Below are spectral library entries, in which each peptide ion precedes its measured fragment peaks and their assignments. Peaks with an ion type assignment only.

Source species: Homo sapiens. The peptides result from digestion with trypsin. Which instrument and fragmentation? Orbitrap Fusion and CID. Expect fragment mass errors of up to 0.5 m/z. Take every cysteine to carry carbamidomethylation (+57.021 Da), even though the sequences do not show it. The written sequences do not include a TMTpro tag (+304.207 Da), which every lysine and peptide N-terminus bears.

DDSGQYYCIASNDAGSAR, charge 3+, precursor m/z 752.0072
```text
- 246.08 -> I=11 = y2
- 333.20 -> I=19 = y3
- 390.18 -> I=33 = y4
- 461.23 -> I=13 = y5
- 561.33 -> I=11 = y11²⁺
- 567.40 -> I=31 = b7²⁺
- 576.34 -> I=27 = y6
- 647.47 -> I=62 = b8²⁺
- 690.22 -> I=33 = y7
- 704.00 -> I=73 = b9²⁺
- 739.55 -> I=100 = b10²⁺
- 759.39 -> I=12 = y8-H2O
- 777.34 -> I=69 = y8
- 778.38 -> I=17 = y8+i
- 782.97 -> I=26 = b11²⁺
- 807.35 -> I=23 = b5
- 808.49 -> I=11 = b5+i
- 848.42 -> I=53 = y9
- 849.36 -> I=23 = y9+i
- 897.28 -> I=10 = b13²⁺
- 933.08 -> I=49 = b14²⁺
- 961.52 -> I=48 = y10 or b15²⁺
- 970.48 -> I=25 = b6
- 971.48 -> I=13 = b6+i
- 995.98 -> I=15 = b16-H2O²⁺
- 1005.04 -> I=19 = b16²⁺
- 1031.70 -> I=29 = b17-H2O²⁺
- 1040.56 -> I=17 = b17²⁺
- 1121.59 -> I=12 = y11
- 1133.54 -> I=27 = b7
- 1134.51 -> I=13 = b7+i
- 1293.47 -> I=12 = b8
- 1406.62 -> I=10 = b9
- 1477.59 -> I=10 = b10
```
Confidence in the match: near certain